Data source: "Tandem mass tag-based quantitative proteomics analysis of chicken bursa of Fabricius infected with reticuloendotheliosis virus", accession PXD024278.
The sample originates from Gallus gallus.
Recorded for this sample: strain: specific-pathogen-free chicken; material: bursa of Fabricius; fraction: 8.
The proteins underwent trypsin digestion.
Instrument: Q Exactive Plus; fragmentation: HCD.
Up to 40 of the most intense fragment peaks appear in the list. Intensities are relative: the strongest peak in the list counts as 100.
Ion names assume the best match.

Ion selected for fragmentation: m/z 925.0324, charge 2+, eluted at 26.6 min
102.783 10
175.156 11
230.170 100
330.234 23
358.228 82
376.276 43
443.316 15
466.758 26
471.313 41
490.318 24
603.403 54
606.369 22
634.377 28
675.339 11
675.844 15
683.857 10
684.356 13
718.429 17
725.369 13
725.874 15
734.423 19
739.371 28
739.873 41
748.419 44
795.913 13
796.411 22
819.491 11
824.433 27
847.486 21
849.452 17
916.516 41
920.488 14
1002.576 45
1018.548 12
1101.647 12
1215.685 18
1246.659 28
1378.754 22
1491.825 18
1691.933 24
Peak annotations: y1 +K(tmt) at 376.28, y2 +N at 490.32, y3 +L at 603.40, y4 +D at 718.43, y7 +GNL at 1002.58, y8 +V at 1101.65, y9 +N at 1215.69, y10 +Y at 1378.75, y11 +I at 1491.83, b1 +(tmt)-Q at 358.23, b2 +I at 471.31, b3 +Y at 634.38, b4 +N at 748.42, b5 +V at 847.49, b7 +GN at 1018.55, b9 +LD at 1246.66, a1 at 330.23, a2 at 443.32, a5 at 819.49, precursor-NH3++ at 916.52, cleaved tag at 230.17
Call: (tmt)-QIYNVGNLDLNK(tmt)
Posterior probability: 0.99
Formula: C77[13C]8H139N19[15N]2O24 | Monoisotopic mass: 1848.0511 Da | Mass error: -0.5 ppm | Backbone bonds with an ion: 10 of 11 | Source protein: ATP-dependent RNA helicase (DDX18, A0A8V0ZNU6) | Taxon: Gallus gallus